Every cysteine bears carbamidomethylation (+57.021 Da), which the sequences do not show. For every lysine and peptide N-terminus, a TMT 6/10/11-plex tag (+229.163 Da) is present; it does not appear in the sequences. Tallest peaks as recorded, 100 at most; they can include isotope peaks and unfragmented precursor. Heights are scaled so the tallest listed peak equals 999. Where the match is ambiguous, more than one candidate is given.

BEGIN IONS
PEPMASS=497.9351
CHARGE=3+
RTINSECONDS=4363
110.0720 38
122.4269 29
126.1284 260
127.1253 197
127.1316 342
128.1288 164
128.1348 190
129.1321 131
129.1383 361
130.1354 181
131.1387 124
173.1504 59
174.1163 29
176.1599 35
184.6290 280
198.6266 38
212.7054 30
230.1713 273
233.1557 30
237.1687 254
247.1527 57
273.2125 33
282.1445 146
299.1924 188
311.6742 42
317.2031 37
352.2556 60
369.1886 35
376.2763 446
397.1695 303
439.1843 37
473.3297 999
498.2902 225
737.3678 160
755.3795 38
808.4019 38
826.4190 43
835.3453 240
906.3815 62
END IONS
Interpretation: S[Phospho]PPEDAIPK, probability 99%
Chemical formula: C58[13C]8H109N12[15N]2O22P
Monoisotopic mass: 1490.7788 Da
Mass error: +3.2 ppm
Intensity explained: 76%
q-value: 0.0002
Measured neutral mass: 1490.783 Da
Annotation: tag reporter = 126.1284, tag reporter = 127.1253, tag reporter = 127.1316, tag reporter = 128.1288, tag reporter = 128.1348, tag reporter = 129.1321, tag reporter = 129.1383, tag reporter = 130.1354, tag reporter = 131.1387, intact tag = 230.1713, y2^2 = 237.1687, y1 = 376.2763, b1 = 397.1695, internal-PPED = 439.1843, y2 = 473.3297, b5-H3PO4 = 737.3678, b6-H3PO4 = 808.4019, b5 = 835.3453, b6 = 906.3815

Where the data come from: Species sampled: Mus musculus. The sample: method: TMT labelled, phosphopeptide enrichment, LC-MS/MS. Proteins were proteolysed with trypsin. Fragmentation method: HCD.